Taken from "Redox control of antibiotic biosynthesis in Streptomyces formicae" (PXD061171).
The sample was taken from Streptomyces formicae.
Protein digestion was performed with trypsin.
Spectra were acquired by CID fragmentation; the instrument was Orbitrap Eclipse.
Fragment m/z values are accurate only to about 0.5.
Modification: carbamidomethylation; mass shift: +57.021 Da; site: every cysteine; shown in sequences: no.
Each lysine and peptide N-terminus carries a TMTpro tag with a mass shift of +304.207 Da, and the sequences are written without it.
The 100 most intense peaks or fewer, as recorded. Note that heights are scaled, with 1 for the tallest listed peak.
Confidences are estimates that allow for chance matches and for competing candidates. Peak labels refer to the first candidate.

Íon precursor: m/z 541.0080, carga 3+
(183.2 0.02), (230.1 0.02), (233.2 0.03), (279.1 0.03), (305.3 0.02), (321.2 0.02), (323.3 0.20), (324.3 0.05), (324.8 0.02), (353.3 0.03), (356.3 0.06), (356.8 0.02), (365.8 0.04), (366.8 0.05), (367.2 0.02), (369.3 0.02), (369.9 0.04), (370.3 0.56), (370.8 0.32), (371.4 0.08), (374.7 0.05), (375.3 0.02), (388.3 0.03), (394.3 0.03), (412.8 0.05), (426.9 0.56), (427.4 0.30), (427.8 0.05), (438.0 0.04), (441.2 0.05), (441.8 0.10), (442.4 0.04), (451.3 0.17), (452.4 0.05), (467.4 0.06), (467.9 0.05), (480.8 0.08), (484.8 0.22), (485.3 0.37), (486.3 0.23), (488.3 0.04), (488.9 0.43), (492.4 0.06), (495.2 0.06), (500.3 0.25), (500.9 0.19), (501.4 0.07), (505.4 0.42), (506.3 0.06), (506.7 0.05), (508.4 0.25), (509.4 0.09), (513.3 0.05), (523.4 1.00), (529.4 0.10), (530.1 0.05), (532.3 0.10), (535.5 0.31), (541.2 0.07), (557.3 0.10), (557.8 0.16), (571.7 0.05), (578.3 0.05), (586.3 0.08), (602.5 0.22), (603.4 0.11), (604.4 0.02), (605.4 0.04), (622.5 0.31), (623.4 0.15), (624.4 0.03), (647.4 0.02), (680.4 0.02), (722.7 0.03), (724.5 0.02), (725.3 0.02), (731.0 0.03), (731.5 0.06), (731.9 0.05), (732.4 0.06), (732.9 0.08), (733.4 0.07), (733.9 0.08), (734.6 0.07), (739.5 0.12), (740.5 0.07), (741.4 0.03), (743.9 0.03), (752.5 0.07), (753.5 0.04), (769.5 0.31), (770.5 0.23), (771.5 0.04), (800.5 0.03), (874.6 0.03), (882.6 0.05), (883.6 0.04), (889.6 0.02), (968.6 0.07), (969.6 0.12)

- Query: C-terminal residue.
  Lysine (K)

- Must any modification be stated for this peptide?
  No modification to report.

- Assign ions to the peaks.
  y_1 = 451.3 | y_2 = 508.4 | y_3 = 622.5 | y_4 = 769.5 | y_5 = 882.6 | y_5++ = 441.8 | b_3 = 602.5 | b_4 = 739.5 | b_4++ = 370.3 | b_5++ = 426.9 | b_6++ = 500.3 | b_7++ = 557.8 | y_1 13C = 452.4 | y_2 13C = 509.4 | b_3 13C = 603.4 | y_3 13C = 623.4 | b_4 13C = 740.5

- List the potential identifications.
  LLAHLFNGK (99%)

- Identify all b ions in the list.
  b3, b4, b5, b6 and b7.